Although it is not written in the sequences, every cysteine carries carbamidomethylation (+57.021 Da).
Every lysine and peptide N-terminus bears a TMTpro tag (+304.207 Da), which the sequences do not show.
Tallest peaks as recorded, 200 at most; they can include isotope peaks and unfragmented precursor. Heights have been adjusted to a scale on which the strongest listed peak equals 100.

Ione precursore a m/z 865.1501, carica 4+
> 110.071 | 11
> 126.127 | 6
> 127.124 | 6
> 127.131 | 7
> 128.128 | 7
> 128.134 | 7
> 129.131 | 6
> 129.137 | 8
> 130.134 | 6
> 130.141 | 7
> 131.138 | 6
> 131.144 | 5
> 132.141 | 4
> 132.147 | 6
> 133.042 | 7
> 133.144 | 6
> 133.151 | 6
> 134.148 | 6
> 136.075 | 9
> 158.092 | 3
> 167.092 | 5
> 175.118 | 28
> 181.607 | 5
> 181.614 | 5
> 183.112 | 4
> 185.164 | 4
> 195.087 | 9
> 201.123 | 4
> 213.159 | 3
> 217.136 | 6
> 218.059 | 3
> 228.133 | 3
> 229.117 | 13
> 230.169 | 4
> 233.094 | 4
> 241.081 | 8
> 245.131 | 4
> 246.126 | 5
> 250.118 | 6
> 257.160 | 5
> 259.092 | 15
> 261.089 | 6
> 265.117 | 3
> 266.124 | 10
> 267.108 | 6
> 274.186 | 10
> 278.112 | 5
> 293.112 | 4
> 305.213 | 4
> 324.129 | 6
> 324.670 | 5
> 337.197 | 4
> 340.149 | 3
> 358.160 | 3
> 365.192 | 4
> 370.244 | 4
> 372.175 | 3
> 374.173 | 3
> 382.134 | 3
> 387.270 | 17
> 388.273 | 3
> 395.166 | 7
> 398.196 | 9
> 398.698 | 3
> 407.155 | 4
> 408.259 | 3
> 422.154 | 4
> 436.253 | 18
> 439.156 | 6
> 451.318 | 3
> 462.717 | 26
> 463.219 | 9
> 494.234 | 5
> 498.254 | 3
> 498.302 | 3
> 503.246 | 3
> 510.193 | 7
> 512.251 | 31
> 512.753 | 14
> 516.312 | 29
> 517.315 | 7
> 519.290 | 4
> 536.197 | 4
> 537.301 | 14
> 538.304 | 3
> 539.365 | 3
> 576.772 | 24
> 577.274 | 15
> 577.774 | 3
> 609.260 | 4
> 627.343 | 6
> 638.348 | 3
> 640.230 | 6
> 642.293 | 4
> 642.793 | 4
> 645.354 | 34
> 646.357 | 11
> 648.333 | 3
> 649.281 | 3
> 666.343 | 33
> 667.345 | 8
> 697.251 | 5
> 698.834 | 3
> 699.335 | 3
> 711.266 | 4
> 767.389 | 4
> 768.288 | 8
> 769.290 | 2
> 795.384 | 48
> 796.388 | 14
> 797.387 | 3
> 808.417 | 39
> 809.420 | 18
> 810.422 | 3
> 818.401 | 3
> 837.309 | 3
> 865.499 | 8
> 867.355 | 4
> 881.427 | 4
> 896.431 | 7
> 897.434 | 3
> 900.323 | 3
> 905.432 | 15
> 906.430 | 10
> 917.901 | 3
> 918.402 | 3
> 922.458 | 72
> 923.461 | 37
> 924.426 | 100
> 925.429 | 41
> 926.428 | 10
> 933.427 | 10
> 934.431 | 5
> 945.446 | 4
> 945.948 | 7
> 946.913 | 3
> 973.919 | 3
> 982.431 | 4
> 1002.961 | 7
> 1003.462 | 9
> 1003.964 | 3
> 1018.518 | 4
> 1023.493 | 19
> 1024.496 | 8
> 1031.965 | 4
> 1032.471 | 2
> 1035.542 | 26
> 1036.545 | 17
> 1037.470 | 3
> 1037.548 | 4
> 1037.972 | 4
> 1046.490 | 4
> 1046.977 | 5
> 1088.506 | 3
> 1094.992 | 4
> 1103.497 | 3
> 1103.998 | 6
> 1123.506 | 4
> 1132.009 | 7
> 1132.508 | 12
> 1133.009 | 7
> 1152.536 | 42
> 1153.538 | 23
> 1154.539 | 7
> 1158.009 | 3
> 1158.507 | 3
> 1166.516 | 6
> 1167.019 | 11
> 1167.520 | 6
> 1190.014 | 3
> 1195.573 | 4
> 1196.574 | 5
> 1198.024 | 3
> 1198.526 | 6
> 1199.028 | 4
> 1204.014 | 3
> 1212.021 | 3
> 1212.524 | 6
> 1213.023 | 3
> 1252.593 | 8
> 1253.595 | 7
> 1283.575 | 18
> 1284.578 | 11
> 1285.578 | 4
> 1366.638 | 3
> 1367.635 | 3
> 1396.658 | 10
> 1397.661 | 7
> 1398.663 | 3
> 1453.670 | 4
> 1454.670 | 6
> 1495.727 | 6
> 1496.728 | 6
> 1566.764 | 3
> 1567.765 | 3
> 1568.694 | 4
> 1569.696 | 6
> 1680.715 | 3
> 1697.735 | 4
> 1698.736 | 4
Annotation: 110.071 imm H | 126.127 reporter | 127.124 reporter | 127.131 reporter | 128.128 reporter | 128.134 reporter | 129.131 reporter | 129.137 reporter | 130.134 reporter | 130.141 reporter | 131.138 reporter | 131.144 reporter | 132.141 reporter | 132.147 reporter | 133.042 imm C(cam) | 133.144 reporter | 133.151 reporter | 134.148 reporter | 136.075 imm Y | 158.092 y1-NH3 | 167.092 internal GH-CO | 175.118 y1 | 185.164 internal LV-CO | 195.087 internal GH | 201.123 internal EV-CO | 213.159 internal LV | 217.136 internal ML-CO | 218.059 internal GC | 228.133 internal IN | 229.117 internal EV | 233.094 internal EM-CO | 241.081 internal EE-H2O | 245.131 internal ML | 250.118 internal NY-CO | 257.160 y2-NH3 | 259.092 internal EE | 261.089 internal EM | 265.117 internal YE-CO | 266.124 internal AGH | 267.108 internal HE | 274.186 y2 | 278.112 internal NY | 293.112 internal YE | 305.213 tag ion | 324.129 internal GHE | 340.149 internal EEV-H2O | 358.160 internal EEV | 365.192 internal VAGH | 370.244 y3-NH3 | 372.175 internal EEL | 374.173 internal EML | 382.134 internal HED | 387.270 y3 | 388.273 y3 isotope | 395.166 internal AGHE | 407.155 internal NYE | 408.259 a1 | 422.154 internal YEE | 436.253 b1 | 439.156 internal GHED | 498.302 y4-H2O | 516.312 y4 | 517.315 y4 isotope | 519.290 b2-H2O | 536.197 internal NYEE | 537.301 b2 | 538.304 b2 isotope | 627.343 y5-H2O | 638.348 a3 | 645.354 y5 | 646.357 y5 isotope | 648.333 b3-H2O | 666.343 b3 | 667.345 b3 isotope | 767.389 a4 | 795.384 b4 | 796.388 b4 isotope | 797.387 b4 2nd isotope | 808.417 y6 | 809.420 y6 isotope | 810.422 y6 2nd isotope | 896.431 a5 | 897.434 a5 isotope | 905.432 y7-NH3 | 906.430 y7-NH3 isotope | 917.901 y15++ | 918.402 y15++ isotope | 922.458 y7 | 923.461 y7 isotope | 924.426 b5 | 925.429 b5 isotope | 926.428 b5 2nd isotope | 945.446 b14++ | 945.948 b14++ isotope | 1002.961 b15++ | 1003.462 b15++ isotope | 1003.964 b15++ 2nd isotope | 1018.518 y8-NH3 | 1023.493 b6 | 1024.496 b6 isotope | 1035.542 y8 | 1036.545 y8 isotope | 1037.470 b16-H2O++ | 1037.548 y8 2nd isotope | 1037.972 b16-H2O++ isotope | 1094.992 b17-NH3++ | 1103.497 b17++ | 1103.998 b17++ isotope | 1132.009 b18++ | 1132.508 b18++ isotope | 1133.009 b18++ 2nd isotope | 1152.536 b7 | 1153.538 b7 isotope | 1154.539 b7 2nd isotope | 1195.573 y9 | 1196.574 y9 isotope | 1212.021 b19++ | 1212.524 b19++ isotope | 1213.023 b19++ 2nd isotope | 1252.593 y10 | 1253.595 y10 isotope | 1283.575 b8 | 1284.578 b8 isotope | 1285.578 b8 2nd isotope | 1366.638 y11 | 1367.635 y11 isotope | 1396.658 b9 | 1397.661 b9 isotope | 1398.663 b9 2nd isotope | 1453.670 y12 | 1454.670 y12 isotope | 1495.727 b10 | 1496.728 b10 isotope | 1566.764 b11 | 1567.765 b11 isotope | 1568.694 y13 | 1569.696 y13 isotope | 1680.715 y14-NH3 | 1697.735 y14 | 1698.736 y14 isotope
Call: MTEEEVEMLVAGHEDSNGCINYEELVR
Posterior probability: 99%
Mods: only the fixed ones
Explained intensity: 79%
Bond coverage: 26 of 26
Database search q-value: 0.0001
Source protein: Isoform Smooth muscle of Myosin light polypeptide 6 (MYL6, P60660-2)
Protein positions: 120-146
Neutral mass: 3456.571 Da

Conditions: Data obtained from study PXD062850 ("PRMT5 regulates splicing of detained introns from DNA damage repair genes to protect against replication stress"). The sample comes from Homo sapiens. The sample: material: Merkel cell carcinoma cells. Cleavage enzyme: trypsin. MS2 spectra: HCD, acquired on Orbitrap Eclipse.